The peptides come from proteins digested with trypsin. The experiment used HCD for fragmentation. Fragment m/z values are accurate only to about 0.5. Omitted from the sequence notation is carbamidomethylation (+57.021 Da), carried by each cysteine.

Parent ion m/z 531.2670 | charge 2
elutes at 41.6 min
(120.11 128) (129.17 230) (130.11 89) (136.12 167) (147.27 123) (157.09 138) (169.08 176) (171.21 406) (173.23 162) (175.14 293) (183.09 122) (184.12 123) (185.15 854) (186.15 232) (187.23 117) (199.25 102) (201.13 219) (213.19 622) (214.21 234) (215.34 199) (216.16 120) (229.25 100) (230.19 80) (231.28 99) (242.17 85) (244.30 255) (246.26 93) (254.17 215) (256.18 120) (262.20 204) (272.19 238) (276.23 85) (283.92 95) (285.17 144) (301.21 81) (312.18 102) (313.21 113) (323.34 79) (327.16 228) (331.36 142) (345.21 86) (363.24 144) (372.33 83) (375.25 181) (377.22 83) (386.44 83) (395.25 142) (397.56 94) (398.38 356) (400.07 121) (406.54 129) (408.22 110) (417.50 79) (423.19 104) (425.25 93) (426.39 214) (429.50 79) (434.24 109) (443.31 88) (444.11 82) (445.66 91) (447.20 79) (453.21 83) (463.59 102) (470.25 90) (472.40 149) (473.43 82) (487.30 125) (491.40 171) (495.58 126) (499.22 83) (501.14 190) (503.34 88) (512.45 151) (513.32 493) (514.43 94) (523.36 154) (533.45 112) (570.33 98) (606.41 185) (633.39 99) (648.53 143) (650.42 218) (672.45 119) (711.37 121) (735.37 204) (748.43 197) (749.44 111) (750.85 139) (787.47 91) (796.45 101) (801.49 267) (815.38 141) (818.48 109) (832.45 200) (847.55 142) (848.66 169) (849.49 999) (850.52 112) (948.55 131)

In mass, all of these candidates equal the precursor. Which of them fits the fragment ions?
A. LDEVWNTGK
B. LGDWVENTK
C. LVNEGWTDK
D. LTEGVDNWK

C. Per candidate, the matched b and y ions number 4 for A, 6 for B, 11 for C and 6 for D.

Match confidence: very strong
Ions assigned: 147.27: y1, 262.20: y2, 363.24: y3, 606.41: y5, 735.37: y6, 849.49: y7, 948.55: y8, 213.19: b2, 327.16: b3, 513.32: b5, 129.17: y1-H2O, 345.21: y3-H2O, 185.15: a2, 514.43: b5 isotope, 850.52: y7 isotope